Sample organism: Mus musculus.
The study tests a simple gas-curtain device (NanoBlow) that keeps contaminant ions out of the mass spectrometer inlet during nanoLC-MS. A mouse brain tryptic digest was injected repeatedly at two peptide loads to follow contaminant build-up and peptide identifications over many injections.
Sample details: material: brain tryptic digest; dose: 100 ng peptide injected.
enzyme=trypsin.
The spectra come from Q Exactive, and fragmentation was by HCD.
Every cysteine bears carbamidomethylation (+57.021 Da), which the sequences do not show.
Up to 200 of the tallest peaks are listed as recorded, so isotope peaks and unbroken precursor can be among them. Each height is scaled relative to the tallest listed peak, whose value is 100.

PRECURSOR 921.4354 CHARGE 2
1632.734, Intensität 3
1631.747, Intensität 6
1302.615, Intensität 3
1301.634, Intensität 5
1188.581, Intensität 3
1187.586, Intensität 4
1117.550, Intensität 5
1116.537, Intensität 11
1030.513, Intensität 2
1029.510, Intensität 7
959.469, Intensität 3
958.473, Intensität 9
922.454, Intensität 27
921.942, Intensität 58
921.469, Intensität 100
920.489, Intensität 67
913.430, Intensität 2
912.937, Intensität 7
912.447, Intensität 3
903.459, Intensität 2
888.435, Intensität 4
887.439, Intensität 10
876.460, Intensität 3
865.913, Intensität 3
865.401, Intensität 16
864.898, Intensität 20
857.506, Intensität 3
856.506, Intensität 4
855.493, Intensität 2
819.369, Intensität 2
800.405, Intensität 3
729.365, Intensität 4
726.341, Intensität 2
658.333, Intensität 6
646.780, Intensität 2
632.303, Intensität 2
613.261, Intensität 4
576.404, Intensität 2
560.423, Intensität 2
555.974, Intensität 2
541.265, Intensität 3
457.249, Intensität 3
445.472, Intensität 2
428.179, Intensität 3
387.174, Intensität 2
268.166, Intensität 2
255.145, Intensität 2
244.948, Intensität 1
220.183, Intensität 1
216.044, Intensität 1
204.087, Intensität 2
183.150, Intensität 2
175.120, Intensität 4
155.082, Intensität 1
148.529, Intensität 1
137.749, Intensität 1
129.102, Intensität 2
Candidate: LPGGTDNASAASAAGGSGPQR (0.99)
Chemical formula: C73H120N26O30
Calculated monoisotopic mass: 1840.8664 Da
Mass error: -5.5 ppm
Explained intensity: 33%
Bonds covered: 14 of 20
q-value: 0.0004
From protein: Neuronal pentraxin receptor (Nptxr, Q99J85)
Protein's organism: Mus musculus
Specificity: one end was not made by the enzyme
Order taken from the database: G4-D6, G15-S17, G18-Q20
Peak identities:
internal PG 155.082
y1 175.120
a2 183.150
b3 268.166
internal PGGTD 428.179
y4 457.249
b6 541.265
y7 658.333
b8 726.341
y8 729.365
y9 800.405
y20^2 864.898
y20^2 M+1 865.401
y10 887.439
y10 M+1 888.435
precursor-H2O^2 912.447
precursor-NH3^2 912.937
y11 958.473
y11 M+1 959.469
y12 1029.510
y12 M+1 1030.513
y13 1116.537
y13 M+1 1117.550
y14 1187.586
y14 M+1 1188.581
y15 1301.634
y19 1631.747